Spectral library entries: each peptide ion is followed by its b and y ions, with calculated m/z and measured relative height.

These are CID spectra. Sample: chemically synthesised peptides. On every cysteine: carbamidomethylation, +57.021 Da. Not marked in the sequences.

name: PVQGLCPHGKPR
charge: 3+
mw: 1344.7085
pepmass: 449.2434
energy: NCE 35
mz: [136.589,175.119,197.128,229.148,272.172,297.677,325.187,346.204,382.208,400.267,426.219,457.288,482.761,495.293,511.272,537.779,575.301,586.306,624.835,655.323,691.400,752.376,851.430,1021.536,1074.551]
I: [1,1,19,1,1,2,13,5,1,1,4,5,4,3,46,1,100,1,22,1,5,1,1,1,1]
ion: ["y2++","y1","b2","y4++","y2","y5++","b3","y6++","b4","y3","y7++","y4","y8++","b5","y9++","b10++","y10++","b11++","y11++","b6","y6","b7","y7","y9","b10"]

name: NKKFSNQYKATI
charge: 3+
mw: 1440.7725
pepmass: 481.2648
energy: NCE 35
mz: [186.124,233.150,243.145,298.176,303.174,304.187,360.195,362.205,371.240,419.227,424.225,432.282,462.743,505.756,518.309,536.277,569.804,595.345,600.325,605.322,605.341,655.846,664.372,719.383,723.404,837.446,847.442,924.479,1010.505,1071.547]
I: [1,22,10,3,3,2,8,6,5,4,17,32,45,6,5,4,25,58,84,44,44,100,53,3,12,1,2,1,2,1]
ion: ["b3++","y2","b2","y5++","b5++","y3","b6++","y6++","b3","y7++","b7++","y4","y8++","b8++","b4","y9++","b9++","y5","y10++","b10++","b5","b11++","y11++","b6","y6","y7","b7","y8","b8","y9"]

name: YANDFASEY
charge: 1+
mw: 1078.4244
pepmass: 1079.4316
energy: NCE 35
mz: [311.124,349.151,398.156,464.178,469.193,611.246,616.261,682.283,731.288,769.315,845.331,898.358,916.368]
I: [1,2,1,10,2,17,7,37,3,17,18,100,3]
ion: ["y2","b3","y3","b4","y4","b5","y5","b6","y6","b7","y7","b8","y8"]

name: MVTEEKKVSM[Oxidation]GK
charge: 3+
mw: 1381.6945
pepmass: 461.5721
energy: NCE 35
mz: [147.113,204.134,231.116,269.139,332.164,333.186,351.170,397.234,423.723,438.202,473.257,526.276,537.270,576.800,590.249,590.291,618.802,626.334,665.365,718.344,793.460,846.439,922.503,945.507]
I: [1,2,7,1,1,2,1,12,2,2,1,3,2,100,3,3,1,37,1,1,1,1,1,1]
ion: ["y1","y2","b2","y5++","b3","y6++","y3","y7++","b7++","y4","b8++","y9++","y5","y10++","b5","b10++","b11++","y11++","y6","b6","y7","b7","y8","b8"]

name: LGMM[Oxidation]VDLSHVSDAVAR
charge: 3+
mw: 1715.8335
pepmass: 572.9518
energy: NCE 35
mz: [171.113,173.116,175.119,246.156,266.148,302.153,345.224,359.198,416.262,427.728,449.189,471.244,500.733,527.786,531.289,548.257,550.267,585.299,593.783,618.321,634.833,651.297,663.284,686.815,708.351,717.389,736.350,771.868,773.871,776.368,802.382,854.448,863.400,941.480,1000.459,1054.564,1099.527,1169.591,1186.559,1268.659,1301.586,1372.624,1415.695]
I: [1,1,1,1,1,2,1,1,9,8,5,7,13,12,5,5,12,16,2,24,30,4,6,2,39,11,2,4,20,1,100,2,2,2,2,1,1,1,1,1,1,1,1]
ion: ["b2","y3++","y1","y2","y5++","b3","y3","y7++","y4","y8++","b4","y9++","b9++","y10++","y5","b5","b10++","y11++","b11++","y6","y12++","b12++","b6","b13++","y13++","y7","b14++","b15++","y14++","b7","y15++","y8","b8","y9","b9","y10","b10","y11","b11","y12","b12","b13","y13"]

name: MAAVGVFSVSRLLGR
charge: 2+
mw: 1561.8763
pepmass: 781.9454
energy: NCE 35
mz: [232.140,274.122,345.224,373.190,430.212,444.275,458.309,517.809,529.280,553.295,567.343,595.854,614.410,645.388,666.379,676.349,680.907,694.890,701.442,716.425,763.381,800.510,862.449,887.542,949.481,1034.611,1105.582,1133.679,1190.700,1218.666,1289.769,1331.750,1360.806,1388.772,1431.843]
I: [4,42,23,8,20,8,36,17,14,13,18,24,10,31,13,15,45,13,14,25,100,11,6,17,4,44,23,10,26,15,4,20,10,45,1]
ion: ["y2","b3","y3","b4","b5","y8++","y4","y9++","b6","b11++","y10++","y11++","y5","y12++","b13++","b7","y13++","b14++","y6","y14++","b8","y7","b9","y8","b10","y9","b11","y10","y11","b12","y12","b13","y13","b14","y14"]

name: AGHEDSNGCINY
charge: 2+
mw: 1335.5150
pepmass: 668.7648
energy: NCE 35
mz: [266.125,296.124,299.117,356.138,384.649,395.167,409.208,464.664,510.194,569.239,578.228,597.226,626.260,633.246,711.269,740.303,768.291,827.335,928.321,942.362,1041.405,1071.405,1155.448,1208.464]
I: [2,32,3,1,1,3,9,4,9,17,58,10,6,2,13,5,10,5,40,3,100,2,5,1]
ion: ["b3","y2","b6++","b7++","b8++","b4","y3","b9++","b5","y4","b11++","b6","y5","y11++","b7","y6","b8","y7","b9","y8","b10","y9","b11","y10"]

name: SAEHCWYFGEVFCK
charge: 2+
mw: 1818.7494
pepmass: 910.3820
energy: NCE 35
mz: [288.119,307.143,425.178,443.710,454.212,525.242,541.213,553.280,569.724,585.209,618.281,634.245,682.323,683.780,698.297,739.344,757.314,766.826,771.288,831.347,837.329,866.866,886.413,934.351,1049.476,1081.420,1138.441,1235.555,1267.484,1366.552,1395.586,1513.620,1532.645,1661.688,1673.651,1732.725]
I: [1,16,17,1,32,1,1,28,2,28,1,6,8,6,5,51,4,100,29,16,4,7,61,33,66,42,10,84,47,54,81,31,6,1,9,1]
ion: ["b3","y2","b4","y7++","y3","y8++","b8++","y4","b9++","b5","y9++","b10++","y5","b11++","y10++","y6","b12++","y11++","b6","y12++","b13++","y13++","y7","b7","y8","b8","b9","y9","b10","b11","y10","b12","y11","y12","b13","y13"]

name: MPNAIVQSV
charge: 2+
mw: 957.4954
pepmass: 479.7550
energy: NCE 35
mz: [205.118,229.101,333.177,343.143,414.181,432.245,616.366,626.333,730.409,754.392,827.462,841.424]
I: [68,1,1,3,3,1,1,64,2,100,1,3]
ion: ["y2","b2","y3","b3","b4","y4","y6","b6","y7","b7","y8","b8"]

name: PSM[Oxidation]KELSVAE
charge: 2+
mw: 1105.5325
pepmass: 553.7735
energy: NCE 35
mz: [185.092,219.098,295.136,318.166,332.127,351.678,388.213,395.194,405.198,444.728,460.222,480.247,505.247,518.282,589.265,647.325,702.349,775.420,789.381,888.450,922.455,959.487,1009.487]
I: [4,65,2,7,6,6,4,5,24,34,16,42,4,10,18,5,71,22,26,100,24,29,22]
ion: ["b2","y2","b5++","y3","b3","b6++","y7++","b7++","y4","b8++","b4","b9++","y9++","y5","b5","y6","b6","y7","b7","b8","y8","b9","y9"]